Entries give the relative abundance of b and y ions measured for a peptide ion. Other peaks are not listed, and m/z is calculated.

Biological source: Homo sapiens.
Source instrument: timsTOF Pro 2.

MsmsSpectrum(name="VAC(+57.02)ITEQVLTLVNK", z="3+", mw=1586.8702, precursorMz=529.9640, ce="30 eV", peaks={261.156: (73, "y2"), 331.143: (99, "b3"), 360.224: (24, "y3"), 444.228: (88, "b4"), 473.308: (76, "y4"), 545.275: (56, "b5"), 574.356: (96, "y5"), 674.318: (60, "b6"), 687.440: (100, "y6"), 786.508: (32, "y7"), 802.376: (48, "b7"), 914.567: (92, "y8"), 1144.657: (59, "y10")})

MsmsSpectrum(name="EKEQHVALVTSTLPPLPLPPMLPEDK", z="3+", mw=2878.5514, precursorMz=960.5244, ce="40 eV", peaks={262.140: (29, "y2"), 468.251: (45, "b8²⁺"), 488.235: (41, "y4"), 568.805: (7, "y10²⁺"), 611.825: (45, "b11²⁺"), 662.349: (28, "b12²⁺"), 718.891: (55, "b13²⁺"), 722.399: (100, "y13²⁺"), 751.373: (40, "b6"), 767.417: (29, "b14²⁺"), 778.941: (28, "y14²⁺"), 829.412: (29, "y7"), 829.465: (44, "y15²⁺"), 872.486: (30, "b16²⁺"), 872.981: (50, "y16²⁺"), 926.465: (26, "y8"), 935.495: (27, "b8"), 977.554: (23, "b18²⁺"), 1034.563: (13, "b9"), 1136.602: (42, "y10"), 1222.643: (12, "b11"), 1346.739: (6, "y12"), 1436.774: (6, "b13"), 1443.792: (9, "y13")})

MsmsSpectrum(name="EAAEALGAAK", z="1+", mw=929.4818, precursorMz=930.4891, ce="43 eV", peaks={272.124: (56, "b3"), 346.208: (100, "y4"), 472.204: (74, "b5"), 530.330: (54, "y6"), 585.288: (39, "b6"), 713.346: (43, "b8"), 784.384: (49, "b9"), 801.446: (34, "y9")})

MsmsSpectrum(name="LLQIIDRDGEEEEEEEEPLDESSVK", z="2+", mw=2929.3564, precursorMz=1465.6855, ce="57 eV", peaks={581.402: (79, "b5"), 664.315: (92, "y6"), 696.429: (71, "b6"), 874.452: (100, "y8"), 967.557: (21, "b8")})

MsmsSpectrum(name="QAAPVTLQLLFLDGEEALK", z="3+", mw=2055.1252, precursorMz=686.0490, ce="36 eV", peaks={271.140: (100, "b3"), 467.261: (84, "b5"), 568.309: (66, "b6"), 646.341: (23, "y6"), 761.368: (91, "y7"), 809.452: (69, "b8"), 874.452: (50, "y8"), 1021.520: (58, "y9"), 1035.620: (52, "b10"), 1134.604: (19, "y10")})

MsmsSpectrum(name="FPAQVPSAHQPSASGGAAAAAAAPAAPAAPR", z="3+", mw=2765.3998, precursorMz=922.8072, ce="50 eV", peaks={316.166: (57, "b3"), 343.209: (36, "y3"), 444.224: (41, "b4"), 511.299: (52, "y5"), 543.293: (42, "b5"), 582.336: (14, "y6"), 653.373: (22, "y7"), 727.377: (39, "b7"), 750.426: (100, "y8"), 760.368: (73, "b16²⁺"), 795.887: (38, "b17²⁺"), 798.414: (35, "b8"), 803.918: (64, "y20²⁺"), 821.463: (29, "y9"), 831.405: (63, "b18²⁺"), 892.500: (37, "y10"), 902.442: (33, "b20²⁺"), 916.474: (35, "y22²⁺"), 963.537: (36, "y11"), 985.004: (43, "y23²⁺"), 1034.574: (10, "y12"), 1063.532: (39, "b10"), 1105.611: (30, "y13"), 1112.565: (39, "y26²⁺"), 1361.728: (21, "y17")})